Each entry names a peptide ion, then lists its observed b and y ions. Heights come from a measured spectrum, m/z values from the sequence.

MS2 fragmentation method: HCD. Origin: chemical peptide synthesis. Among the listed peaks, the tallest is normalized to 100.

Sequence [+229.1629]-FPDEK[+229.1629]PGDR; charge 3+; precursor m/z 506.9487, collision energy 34
175.119 56 "y1"
377.239 28 "b1"
401.243 23 "y5++"
444.220 12 "y4"
465.764 100 "y6++"
523.277 2 "y7++"
538.313 52 "b5++"
571.804 51 "y8++"
589.318 40 "b3"
615.350 3 "b7++"
672.864 52 "b8++"
718.361 6 "b4"
1142.600 1 "y8"

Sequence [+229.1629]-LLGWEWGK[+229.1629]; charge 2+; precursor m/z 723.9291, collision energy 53
343.254 100 "b1"
376.276 15 "y1"
433.297 24 "y2"
456.338 27 "b2"
513.360 32 "b3"
619.377 9 "y3"
699.439 4 "b4"
748.419 3 "y4"
828.482 2 "b5"

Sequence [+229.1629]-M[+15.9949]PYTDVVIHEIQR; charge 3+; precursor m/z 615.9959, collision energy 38
175.119 28 "y1"
303.178 8 "y2"
341.685 66 "y5++"
377.206 37 "b1"
398.227 15 "y6++"
416.262 31 "y3"
447.761 6 "y7++"
497.296 4 "y8++"
545.304 62 "y4"
554.809 2 "y9++"
637.322 10 "b3"
682.363 100 "y5"
715.863 2 "b10++"
738.369 5 "b4"
795.447 61 "y6"
853.396 47 "b5"
894.516 23 "y7"
952.465 20 "b6"
993.584 4 "y8"
1051.533 9 "b7"
1108.611 4 "y9"
1164.617 2 "b8"
1209.659 3 "y10"

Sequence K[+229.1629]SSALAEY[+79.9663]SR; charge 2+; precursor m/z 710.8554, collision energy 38
175.119 100 "y1"
262.151 17 "y2"
358.729 13 "b5++"
394.247 8 "b6++"
445.297 34 "b2"
505.181 49 "y3"
532.329 23 "b3"
603.366 62 "b4"
634.223 22 "y4"
705.260 36 "y5"
716.450 72 "b5"
787.488 49 "b6"
818.344 25 "y6"
889.382 16 "y7"
916.530 61 "b7"
976.414 32 "y8"
1159.560 13 "b8"

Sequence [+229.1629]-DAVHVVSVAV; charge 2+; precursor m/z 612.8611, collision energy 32
189.123 5 "y2"
376.219 100 "b5++"
416.234 3 "b2"
425.753 63 "b6++"
469.269 73 "b7++"
515.303 19 "b3"
518.803 7 "b8++"
554.322 16 "b9++"
652.362 26 "b4"
751.430 11 "b5"
850.498 5 "b6"
937.530 1 "b7"

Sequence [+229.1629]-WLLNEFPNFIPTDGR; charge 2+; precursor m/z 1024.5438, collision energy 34
175.119 6 "y1"
232.140 100 "y2"
347.167 3 "y3"
416.250 63 "b1"
448.215 2 "y4"
529.334 46 "b2"
545.268 61 "y5"
642.418 32 "b3"
658.352 7 "y6"
756.461 21 "b4"
805.420 5 "y7"
885.503 51 "b5"
919.463 4 "y8"
1016.516 64 "y9"
1032.572 45 "b6"
1163.584 27 "y10"
1243.667 7 "b8"
1292.627 12 "y11"
1390.736 15 "b9"
1406.670 22 "y12"
1503.820 16 "b10"
1519.754 20 "y13"
1632.838 11 "y14"

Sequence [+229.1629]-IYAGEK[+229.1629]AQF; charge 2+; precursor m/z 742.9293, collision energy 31
166.086 3 "y1"
294.145 2 "y2"
343.254 58 "b1"
506.318 29 "b2"
560.842 27 "b6++"
577.355 21 "b3"
596.361 38 "b7++"
634.376 5 "b4"
660.390 70 "b8++"
722.440 21 "y4"
763.419 18 "b5"
851.482 5 "y5"
908.504 36 "y6"
979.541 43 "y7"
1142.604 100 "y8"
1191.714 4 "b7"

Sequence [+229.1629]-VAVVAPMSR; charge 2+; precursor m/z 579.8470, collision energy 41
175.119 71 "y1"
262.151 12 "y2"
329.239 57 "b1"
393.191 2 "y3"
400.276 75 "b2"
490.244 34 "y4"
499.344 100 "b3"
561.281 23 "y5"
598.413 91 "b4"
660.350 24 "y6"
669.450 81 "b5"
759.418 18 "y7"
766.502 2 "b6"
830.455 59 "y8"
897.543 2 "b7"